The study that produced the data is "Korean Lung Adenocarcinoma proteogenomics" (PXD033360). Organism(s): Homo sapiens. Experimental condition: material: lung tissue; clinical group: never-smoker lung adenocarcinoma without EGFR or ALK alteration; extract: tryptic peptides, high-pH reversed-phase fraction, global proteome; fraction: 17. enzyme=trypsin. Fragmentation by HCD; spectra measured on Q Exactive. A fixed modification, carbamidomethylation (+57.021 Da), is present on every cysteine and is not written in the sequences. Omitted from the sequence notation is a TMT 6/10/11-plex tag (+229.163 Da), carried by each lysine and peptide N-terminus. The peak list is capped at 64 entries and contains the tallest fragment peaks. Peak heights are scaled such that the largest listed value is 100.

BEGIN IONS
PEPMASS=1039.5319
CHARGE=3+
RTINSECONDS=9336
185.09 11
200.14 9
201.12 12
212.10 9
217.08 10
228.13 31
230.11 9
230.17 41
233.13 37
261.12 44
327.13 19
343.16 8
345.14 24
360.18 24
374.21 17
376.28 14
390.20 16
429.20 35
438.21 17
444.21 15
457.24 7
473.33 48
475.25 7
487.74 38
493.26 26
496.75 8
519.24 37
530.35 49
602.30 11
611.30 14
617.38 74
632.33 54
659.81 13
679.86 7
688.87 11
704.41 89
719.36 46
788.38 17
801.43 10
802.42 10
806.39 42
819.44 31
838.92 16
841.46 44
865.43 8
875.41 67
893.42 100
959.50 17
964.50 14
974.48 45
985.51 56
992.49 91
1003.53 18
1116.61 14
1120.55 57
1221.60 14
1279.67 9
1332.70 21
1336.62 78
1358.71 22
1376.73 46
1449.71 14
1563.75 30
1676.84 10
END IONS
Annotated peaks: y1 +K 376.28, y2 +P 473.33, y3 +G 530.35, y4 +S 617.38, y5 +S 704.41, y6 +D 819.44, b1 +C 390.20, b2 +E 519.24, b3 +L 632.33, b4 +S 719.36, b5 +S 806.39, b6 +S 893.42, b7 +V 992.49, b8 +Q 1120.55, b9 +T 1221.60, b10 +D 1336.62, b11 +I 1449.71, b12 +N 1563.75, b13 +L 1676.84, y6-H2O 801.43, y6-NH3 802.42, y8-CH4SO 1003.53, y9-CH4SO 1116.61, y10-CH4SO 1279.67, y11-CH4SO 1376.73, b5-H2O 788.38, b6-H2O 875.41, b7-H2O 974.48, a6 865.43, a7 964.50, int. VQ-CO 200.14, int. LS 201.12, int. QT-H2O 212.10, int. TD 217.08, int. VQ 228.13, int. QT 230.11, int. PY-CO 233.13, int. PY 261.12, int. QTD-H2O 327.13, int. DIN 343.16, int. QTD 345.14, int. LPY 374.21, int. VQTD 444.21, int. PYLT 475.25, intact tag 230.17
Assignment: CELSSSVQTDINLPYLTM(+15.99)DSSGPK
Certainty: 80%
Other contenders: CELSSSVQTDINLP(+15.99)YLTMDSSGPK (10%)
The fragments leave the site open.
Protein's organism: Homo sapiens | Measured neutral mass: 3115.574 Da